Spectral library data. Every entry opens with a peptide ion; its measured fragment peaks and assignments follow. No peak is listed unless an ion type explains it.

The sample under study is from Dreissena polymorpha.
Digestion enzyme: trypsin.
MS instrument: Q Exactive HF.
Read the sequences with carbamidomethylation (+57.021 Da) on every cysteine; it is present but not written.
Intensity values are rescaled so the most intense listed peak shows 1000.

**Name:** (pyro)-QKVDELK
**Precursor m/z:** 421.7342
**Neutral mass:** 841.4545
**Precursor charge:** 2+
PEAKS
72.081 -- 131 [imm(V)]
84.045 -- 129 [a1]
84.081 -- 486 [imm(K-NH3)]
86.097 -- 401 [imm(L/I)]
88.040 -- 11 [imm(D)]
101.108 -- 14 [imm(K)]
102.055 -- 65 [imm(E)]
129.102 -- 1000 [y1-H2O]
130.086 -- 273 [y1-NH3]
147.113 -- 391 [y1]
222.124 -- 117 [b2-H2O]
223.108 -- 16 [b2-NH3]
240.134 -- 296 [b2]
242.186 -- 25 [y2-H2O]
260.197 -- 252 [y2]
311.209 -- 16 [a3]
321.193 -- 85 [b3-H2O]
339.204 -- 126 [b3]
344.146 -- 116 [VDE internal]
358.159 -- 17 [DEL internal]
371.231 -- 83 [y3-H2O]
389.238 -- 42 [y3]
436.219 -- 18 [b4-H2O]
454.230 -- 85 [b4]
504.265 -- 150 [y4]
555.276 -- 14 [a5]
583.273 -- 40 [b5]
603.336 -- 127 [y5]
//
Probability: 99%

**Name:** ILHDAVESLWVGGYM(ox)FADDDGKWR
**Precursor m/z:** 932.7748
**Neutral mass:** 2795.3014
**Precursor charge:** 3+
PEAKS
199.180 -- 86 [a2]
253.094 -- 285 [HD internal]
278.113 -- 179 [GGY internal]
324.131 -- 66 [HDA internal]
361.199 -- 272 [y2]
364.235 -- 296 [b3]
423.198 -- 149 [HDAV internal]
479.261 -- 166 [b4]
546.315 -- 1000 [y4]
550.304 -- 305 [b5]
628.772 -- 153 [y10^2]
649.369 -- 326 [b6]
661.344 -- 526 [y5]
767.329 -- 245 [y13^2]
776.371 -- 520 [y6]
778.413 -- 401 [b7]
784.858 -- 79 [y14-CH4SO^2]
816.854 -- 84 [y14^2]
847.428 -- 470 [b8-H2O]
865.445 -- 416 [b8]
891.403 -- 559 [y7]
960.515 -- 750 [b9-H2O]
962.426 -- 668 [y8]
978.520 -- 441 [b9]
1109.499 -- 806 [y9]
1146.578 -- 71 [b10-H2O]
1164.597 -- 385 [b10]
1192.537 -- 364 [y10-CH4SO]
1256.542 -- 275 [y10]
1355.610 -- 77 [y11-CH4SO]
1377.693 -- 69 [b13]
1412.626 -- 197 [y12-CH4SO]
1419.615 -- 70 [y11]
1469.651 -- 777 [y13-CH4SO]
1476.638 -- 91 [y12]
1533.648 -- 589 [y13]
1632.704 -- 142 [y14]
1633.707 -- 183 [y14 iso1]
//
Probability: 99%